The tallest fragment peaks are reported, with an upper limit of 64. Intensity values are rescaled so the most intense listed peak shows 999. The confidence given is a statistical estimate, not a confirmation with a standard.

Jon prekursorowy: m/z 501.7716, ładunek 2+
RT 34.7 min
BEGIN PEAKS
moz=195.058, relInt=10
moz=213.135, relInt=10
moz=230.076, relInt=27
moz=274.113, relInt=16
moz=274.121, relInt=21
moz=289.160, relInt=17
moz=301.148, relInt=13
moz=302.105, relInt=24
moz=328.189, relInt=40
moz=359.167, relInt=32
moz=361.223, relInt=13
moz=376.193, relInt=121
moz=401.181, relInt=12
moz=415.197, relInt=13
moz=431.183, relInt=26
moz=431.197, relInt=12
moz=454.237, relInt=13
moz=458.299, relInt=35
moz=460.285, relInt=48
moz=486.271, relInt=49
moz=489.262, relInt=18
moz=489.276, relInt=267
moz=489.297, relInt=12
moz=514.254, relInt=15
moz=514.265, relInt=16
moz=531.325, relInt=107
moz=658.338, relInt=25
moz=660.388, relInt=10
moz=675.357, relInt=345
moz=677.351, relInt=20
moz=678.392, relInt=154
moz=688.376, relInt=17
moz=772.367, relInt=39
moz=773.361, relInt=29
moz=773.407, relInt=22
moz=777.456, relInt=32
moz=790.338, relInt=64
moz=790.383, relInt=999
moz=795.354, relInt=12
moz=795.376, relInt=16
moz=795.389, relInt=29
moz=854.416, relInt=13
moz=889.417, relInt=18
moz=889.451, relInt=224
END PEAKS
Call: IVDWLSNR
ID confidence: 99%
Modifications: none
Molecular formula: C45H71N13O13
Error: -0.8 ppm
Share of listed intensity explained: 72%
Backbone bonds with an ion: 6 of 7
From protein: Adenylosuccinate synthetase (purA, B8H3C9)
Protein positions: 19-26
Organism: Caulobacter vibrioides
Precursor neutral mass: 1001.529 Da
Assignments: y(2)+ (289.160), b(3)+ (328.189), y(3)-NH3+ (359.167), y(3)+ (376.193), int. VDW (401.181), int. DWL (415.197), a(4)+ (486.271), y(4)+ (489.276), b(4)+ (514.265), y(5)+ (675.357), y(6)-H2O+ (772.367), y(6)-NH3+ (773.361), y(6)+ (790.383), y(7)+ (889.451)

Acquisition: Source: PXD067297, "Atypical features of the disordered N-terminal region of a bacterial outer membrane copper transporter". Taxonomy: Caulobacter vibrioides NA1000. Conditions of this sample: strain: NA1000; medium: PYE. Digest: trypsin. Acquisition was done on timsTOF Pro.